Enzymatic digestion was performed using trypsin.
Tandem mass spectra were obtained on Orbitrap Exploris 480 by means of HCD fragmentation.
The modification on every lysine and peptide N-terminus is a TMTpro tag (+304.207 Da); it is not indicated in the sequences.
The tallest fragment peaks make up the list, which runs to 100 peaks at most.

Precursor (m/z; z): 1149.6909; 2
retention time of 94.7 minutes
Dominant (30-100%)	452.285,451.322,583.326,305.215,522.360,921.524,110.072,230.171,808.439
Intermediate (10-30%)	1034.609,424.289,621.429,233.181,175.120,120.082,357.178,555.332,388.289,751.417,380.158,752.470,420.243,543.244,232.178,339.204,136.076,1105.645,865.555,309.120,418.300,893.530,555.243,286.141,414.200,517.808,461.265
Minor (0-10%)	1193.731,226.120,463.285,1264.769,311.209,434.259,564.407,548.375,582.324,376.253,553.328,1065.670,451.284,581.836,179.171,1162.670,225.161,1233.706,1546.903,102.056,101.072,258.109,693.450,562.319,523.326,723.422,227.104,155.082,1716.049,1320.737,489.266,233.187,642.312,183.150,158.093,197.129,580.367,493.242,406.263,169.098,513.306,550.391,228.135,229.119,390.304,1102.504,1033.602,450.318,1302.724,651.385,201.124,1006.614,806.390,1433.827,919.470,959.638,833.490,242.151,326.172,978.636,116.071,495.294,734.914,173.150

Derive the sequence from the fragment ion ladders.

The precursor's neutral mass is 2297.367 Da, given m/z 1149.6909 and charge 2+.

The y series goes from the C-terminus, and its starting value is water plus a proton (19.018):
y1 451.322: +432.304 = K(+304.21)
y2 522.360: +71.038 = A
y3 621.429: +99.069 = V
y4 752.470: +131.041 = M
y5 865.555: +113.085 = L/I
y6 978.636: +113.081 = L/I
y7 1065.670: +87.034 = S
y? 1193.731: +128.061 = a mass that would fit Q, or A + G
y? 1264.769: +71.038 = A
y? 1716.049: +451.280 = a gap, left open
Delta (MH+ - last y): 582.33 = a mass that would fit F + M, after taking off the terminal +304.21

b series from the N-terminal end, starting value H+ (1.007):
b1 452.285: +451.278 = F with the terminal +304.21
b2 583.326: +131.041 = M
b4 751.417: +168.091 = a mass that would fit A + P
b5 808.439: +57.022 = G
b6 921.524: +113.085 = L/I
b7 1034.609: +113.085 = L/I
b8 1105.645: +71.036 = A
b9 1162.670: +57.025 = G
b10 1233.706: +71.036 = A
b11 1320.737: +87.031 = S
b12 1433.827: +113.090 = L/I
b13 1546.903: +113.076 = L/I

Combined: FM{168.091}GLLAGASLLMVAK. These steps give only the mass of each gap. Mass does not tell L from I, so L stands for either.

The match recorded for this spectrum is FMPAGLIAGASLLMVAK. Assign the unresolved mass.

168.091: PA, 168.090 by calculation
Peptide mass: 2297.350 Da (calculated).

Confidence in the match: 0.99
Assigned peaks:
| m/z | ion |
|---|---|
| 451.322 | y_1 |
| 522.360 | y_2 |
| 621.429 | y_3 |
| 752.470 | y_4 |
| 865.555 | y_5 |
| 978.636 | y_6 |
| 1065.670 | y_7 |
| 1193.731 | y_9 |
| 1264.769 | y_10 |
| 1716.049 | y_15 |
| 452.285 | b_1 |
| 583.326 | b_2 |
| 751.417 | b_4 |
| 808.439 | b_5 |
| 921.524 | b_6 |
| 1034.609 | b_7 |
| 1105.645 | b_8 |
| 1162.670 | b_9 |
| 1233.706 | b_10 |
| 1320.737 | b_11 |
| 1433.827 | b_12 |
| 1546.903 | b_13 |
| 1302.724 | b_11-H2O |
| 424.289 | a_1 |
| 555.332 | a_2 |
| 723.422 | a_4 |
| 893.530 | a_6 |
| 1006.614 | a_7 |
| 169.098 | int(PA) |
| 201.124 | int(SL) |
| 226.120 | int(PAG) |
| 242.151 | int(AGL) |
| 339.204 | int(PAGL) |
| 523.326 | int(PAGLIA) |
| 120.082 | Imm-F |
| 305.215 | intact tag |